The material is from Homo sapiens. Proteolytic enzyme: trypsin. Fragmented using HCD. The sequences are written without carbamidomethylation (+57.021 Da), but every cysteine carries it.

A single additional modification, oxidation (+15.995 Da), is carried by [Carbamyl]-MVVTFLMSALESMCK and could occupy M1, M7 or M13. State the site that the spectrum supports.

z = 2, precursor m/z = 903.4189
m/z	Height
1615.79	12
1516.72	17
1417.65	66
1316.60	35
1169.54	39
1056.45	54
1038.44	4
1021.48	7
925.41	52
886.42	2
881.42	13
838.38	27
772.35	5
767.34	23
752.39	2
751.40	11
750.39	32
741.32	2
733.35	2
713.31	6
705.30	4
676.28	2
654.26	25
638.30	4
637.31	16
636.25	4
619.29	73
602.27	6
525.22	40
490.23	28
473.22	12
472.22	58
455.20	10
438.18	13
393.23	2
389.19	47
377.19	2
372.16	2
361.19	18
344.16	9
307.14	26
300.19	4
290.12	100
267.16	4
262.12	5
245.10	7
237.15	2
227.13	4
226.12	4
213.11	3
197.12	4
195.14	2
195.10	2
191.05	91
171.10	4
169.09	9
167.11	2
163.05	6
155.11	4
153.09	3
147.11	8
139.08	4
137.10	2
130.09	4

A fit to b1 at 191.05, y9 at 1056.45 and y12 at 1417.65 is obtained with M1 and not with M7. Checked against b1 at 191.05, y9 at 1056.45 and y12 at 1417.65: M1 fits, no fit for M13. Modification site M1, peptide [Carbamyl]-M[Oxidation]VVTFLMSALESMCK.

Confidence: confident
Ions assigned: 130.09 = y1-NH3; 147.11 = y1; 163.05 = a1; 191.05 = b1; 226.12 = b2-CH4SO; 262.12 = a2; 290.12 = b2; 300.19 = VVT internal; 307.14 = y2; 361.19 = a3; 389.19 = b3; 438.18 = y3; 472.22 = b4-H2O; 490.23 = b4; 525.22 = y4; 619.29 = b5-H2O; 636.25 = y5-H2O; 637.31 = b5; 654.26 = y5; 750.39 = b6; 767.34 = y6; 838.38 = y7; 881.42 = b7; 925.41 = y8; 1021.48 = b9-H2O; 1038.44 = y9-H2O; 1056.45 = y9; 1169.54 = y10; 1316.60 = y11; 1417.65 = y12; 1516.72 = y13; 1615.79 = y14